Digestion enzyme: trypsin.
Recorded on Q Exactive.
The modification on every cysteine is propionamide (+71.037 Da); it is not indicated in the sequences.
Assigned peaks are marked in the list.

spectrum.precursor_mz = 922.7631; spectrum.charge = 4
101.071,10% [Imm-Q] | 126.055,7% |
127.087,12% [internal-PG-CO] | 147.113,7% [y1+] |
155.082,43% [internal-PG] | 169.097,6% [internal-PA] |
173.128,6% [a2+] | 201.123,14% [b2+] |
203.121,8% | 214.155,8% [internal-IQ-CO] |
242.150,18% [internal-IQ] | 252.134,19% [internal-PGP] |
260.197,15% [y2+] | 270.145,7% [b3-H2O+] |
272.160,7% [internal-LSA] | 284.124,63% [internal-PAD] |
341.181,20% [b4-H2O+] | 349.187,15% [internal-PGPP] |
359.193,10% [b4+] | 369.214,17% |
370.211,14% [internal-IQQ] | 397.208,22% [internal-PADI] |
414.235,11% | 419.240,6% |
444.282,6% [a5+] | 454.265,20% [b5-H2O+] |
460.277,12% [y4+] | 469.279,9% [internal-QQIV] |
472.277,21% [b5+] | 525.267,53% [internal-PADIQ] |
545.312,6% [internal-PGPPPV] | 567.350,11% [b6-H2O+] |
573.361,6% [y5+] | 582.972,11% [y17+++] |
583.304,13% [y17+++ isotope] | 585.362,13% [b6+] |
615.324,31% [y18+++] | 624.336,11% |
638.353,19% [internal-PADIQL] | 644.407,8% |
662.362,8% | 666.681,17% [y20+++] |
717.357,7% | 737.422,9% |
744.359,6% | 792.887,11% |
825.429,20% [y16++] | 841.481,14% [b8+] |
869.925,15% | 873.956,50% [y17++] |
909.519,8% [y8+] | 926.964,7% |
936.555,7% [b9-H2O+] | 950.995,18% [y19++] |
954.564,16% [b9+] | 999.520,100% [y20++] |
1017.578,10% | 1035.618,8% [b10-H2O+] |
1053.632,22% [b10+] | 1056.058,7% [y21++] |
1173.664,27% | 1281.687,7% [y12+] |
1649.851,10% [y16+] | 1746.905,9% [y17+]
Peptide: SLSALIQQIVPADIQLPGPPPVGDAATEHQALAELK, 90%
Modifications: none; Chemical formula: C165H271N43O52; Theoretical neutral mass: 3686.9883 Da; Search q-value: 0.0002